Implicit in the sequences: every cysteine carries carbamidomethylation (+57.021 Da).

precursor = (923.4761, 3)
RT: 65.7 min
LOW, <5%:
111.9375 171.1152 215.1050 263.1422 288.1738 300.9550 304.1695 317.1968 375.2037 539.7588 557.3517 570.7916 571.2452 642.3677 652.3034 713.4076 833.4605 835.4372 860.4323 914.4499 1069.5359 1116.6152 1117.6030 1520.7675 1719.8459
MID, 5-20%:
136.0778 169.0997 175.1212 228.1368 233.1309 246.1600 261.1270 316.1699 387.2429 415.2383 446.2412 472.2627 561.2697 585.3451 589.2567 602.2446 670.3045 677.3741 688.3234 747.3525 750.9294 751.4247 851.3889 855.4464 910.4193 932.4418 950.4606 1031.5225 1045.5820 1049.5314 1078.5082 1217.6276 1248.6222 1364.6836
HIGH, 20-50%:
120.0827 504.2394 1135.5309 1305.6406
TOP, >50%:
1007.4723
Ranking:
#1 VDSTEGVYVVPAFVGLGAPYWDAEAR, 90%
Modified residues: none; Formula: C128H186N30O39; Intensity explained: 80%; Bonds covered: 20 of 25; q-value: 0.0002
Peaks accounted for: y(1) +R (175.1212), y(2) +A (246.1600), y(3) +E (375.2037), y(4) +A (446.2412), y(5) +D (561.2697), y(6) +W (747.3525), y(7) +Y (910.4193), y(8) +P (1007.4723), y(8)++ (504.2394), y(9) +A (1078.5082), y(9)++ (539.7588), y(10) +G (1135.5309), y(11) +L (1248.6222), y(12) +G (1305.6406), y(16)++ (860.4323), b(2) +VD (215.1050), b(6) (589.2567), b(7) +V (688.3234), b(8) +Y (851.3889), b(9) +V (950.4606), b(10) +V (1049.5314), b(12) +PA (1217.6276), b(13) +F (1364.6836), b(6)-H2O (571.2452), b(9)-H2O (932.4418), b(10)-H2O (1031.5225), int PA (169.0997), int GL (171.1152), int GLG (228.1368), int PY-CO (233.1309), int PY (261.1270), int VY (263.1422), int FVG (304.1695), int PAF (316.1699), int VPAF (415.2383), int PAFVG (472.2627), int PAFVGL (585.3451), imm F (120.0827), imm Y (136.0778)

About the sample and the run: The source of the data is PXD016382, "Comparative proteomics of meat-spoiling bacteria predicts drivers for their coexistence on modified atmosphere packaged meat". The sample: material: bacterial cells; medium: meat simulation medium; time: exponential growth phase. Digest: trypsin. Mass spectrometer Q Exactive HF-X, fragmentation HCD.